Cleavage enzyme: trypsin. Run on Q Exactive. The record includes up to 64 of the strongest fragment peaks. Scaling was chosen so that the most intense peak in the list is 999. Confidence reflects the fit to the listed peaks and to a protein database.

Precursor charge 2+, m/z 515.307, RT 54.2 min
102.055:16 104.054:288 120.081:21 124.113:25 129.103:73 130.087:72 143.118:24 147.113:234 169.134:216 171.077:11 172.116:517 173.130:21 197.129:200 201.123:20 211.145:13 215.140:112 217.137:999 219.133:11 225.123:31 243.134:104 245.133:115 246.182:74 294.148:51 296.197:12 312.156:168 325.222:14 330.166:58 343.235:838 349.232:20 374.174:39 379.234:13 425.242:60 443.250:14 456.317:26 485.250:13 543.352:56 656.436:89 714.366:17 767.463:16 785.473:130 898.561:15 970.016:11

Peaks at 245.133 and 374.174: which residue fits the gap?
Difference 129.041, in line with glutamate (E) (residue mass 129.043).

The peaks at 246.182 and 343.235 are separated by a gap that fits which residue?
Taking the difference yields 97.053, in agreement with proline (P), residue mass 97.053.

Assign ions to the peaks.
y_1 147.113
y_2 246.182
y_3 343.235
y_4 456.317
y_5 543.352
y_6 656.436
y_7 785.473
y_8 898.561
b_2 245.133
b_3 374.174
y_1-H2O 129.103
y_1-NH3 130.087
y_3-H2O 325.222
y_7-H2O 767.463
a_2 217.137
int. PV-CO 169.134
int. IS-CO 173.130
int. PV 197.129
int. IS 201.123
int. IP 211.145
int. IE-CO 215.140
int. IE-H2O 225.123
int. IE 243.134
int. EIS-H2O 312.156
int. EIS 330.166
int. IEIS 443.250
imm E 102.055
imm M 104.054

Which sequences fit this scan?
MIEISIPVK 0.99